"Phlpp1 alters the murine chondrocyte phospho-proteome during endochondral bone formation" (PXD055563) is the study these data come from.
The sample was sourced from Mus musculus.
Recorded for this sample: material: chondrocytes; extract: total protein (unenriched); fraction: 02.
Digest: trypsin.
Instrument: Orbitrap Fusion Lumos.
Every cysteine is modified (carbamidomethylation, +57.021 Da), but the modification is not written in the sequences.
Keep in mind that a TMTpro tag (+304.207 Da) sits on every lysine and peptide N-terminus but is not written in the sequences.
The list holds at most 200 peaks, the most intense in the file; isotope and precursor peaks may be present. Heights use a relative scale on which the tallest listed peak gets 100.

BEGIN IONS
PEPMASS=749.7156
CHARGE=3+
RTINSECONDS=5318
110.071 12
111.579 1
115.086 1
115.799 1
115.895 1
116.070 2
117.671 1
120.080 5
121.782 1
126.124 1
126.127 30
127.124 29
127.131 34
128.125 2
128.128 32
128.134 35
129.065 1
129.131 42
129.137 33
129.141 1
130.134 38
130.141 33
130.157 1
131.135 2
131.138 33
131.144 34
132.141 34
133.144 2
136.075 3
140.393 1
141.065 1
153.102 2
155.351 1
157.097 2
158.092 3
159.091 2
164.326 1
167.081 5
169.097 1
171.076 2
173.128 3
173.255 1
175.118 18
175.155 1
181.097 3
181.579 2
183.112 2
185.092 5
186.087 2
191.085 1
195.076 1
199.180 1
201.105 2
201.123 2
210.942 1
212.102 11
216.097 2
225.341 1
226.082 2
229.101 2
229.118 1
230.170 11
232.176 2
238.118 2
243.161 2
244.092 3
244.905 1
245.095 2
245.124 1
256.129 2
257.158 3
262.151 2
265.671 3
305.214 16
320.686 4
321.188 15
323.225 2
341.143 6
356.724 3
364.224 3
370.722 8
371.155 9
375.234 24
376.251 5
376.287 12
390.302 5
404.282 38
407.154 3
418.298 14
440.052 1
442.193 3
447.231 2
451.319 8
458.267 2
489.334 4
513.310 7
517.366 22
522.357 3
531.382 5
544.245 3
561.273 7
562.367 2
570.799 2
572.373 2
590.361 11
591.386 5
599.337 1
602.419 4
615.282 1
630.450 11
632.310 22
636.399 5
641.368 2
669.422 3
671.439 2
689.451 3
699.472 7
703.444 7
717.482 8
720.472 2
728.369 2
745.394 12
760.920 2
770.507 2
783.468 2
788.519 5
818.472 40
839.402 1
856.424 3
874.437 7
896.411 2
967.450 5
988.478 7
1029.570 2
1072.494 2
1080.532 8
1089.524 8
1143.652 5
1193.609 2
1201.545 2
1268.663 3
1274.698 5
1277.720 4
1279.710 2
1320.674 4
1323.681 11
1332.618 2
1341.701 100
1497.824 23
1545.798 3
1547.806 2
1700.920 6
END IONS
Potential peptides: {"VWLDPNETNEIANANSR": 0.99}
PTMs: only the fixed ones
Formula: C90[13C]7H152N26[15N]2O33
Explained intensity: 56%
Taxon: Mus musculus
Interpreted peaks: 126.124 = tag reporter | 126.127 = tag reporter | 127.124 = tag reporter | 127.131 = tag reporter | 128.125 = tag reporter | 128.128 = tag reporter | 128.134 = tag reporter | 129.131 = tag reporter | 129.137 = tag reporter | 129.141 = tag reporter | 130.134 = tag reporter | 130.141 = tag reporter | 131.135 = tag reporter | 131.138 = tag reporter | 131.144 = tag reporter | 132.141 = tag reporter | 133.144 = tag reporter | 158.092 = y1-NH3+ | 159.091 = imm W | 175.118 = y1+ | 245.124 = y2-NH3+ | 262.151 = y2+ | 305.214 = tag ion | 341.143 = internal PNE | 376.287 = a1+ | 404.282 = b1+ | 442.193 = internal PNET | 447.231 = y4+ | 544.245 = y5-NH3+ | 561.273 = y5+ | 562.367 = a2+ | 590.361 = b2+ | 615.282 = y6-NH3+ | 632.310 = y6+ | 703.444 = b3+ | 728.369 = y7-NH3+ | 745.394 = y7+ | 818.472 = b4+ | 856.424 = y8-H2O+ | 874.437 = y8+ | 988.478 = y9+ | 1029.570 = b6+ | 1072.494 = y10-NH3+ | 1089.524 = y10+ | 1201.545 = y11-NH3+ | 1332.618 = y12+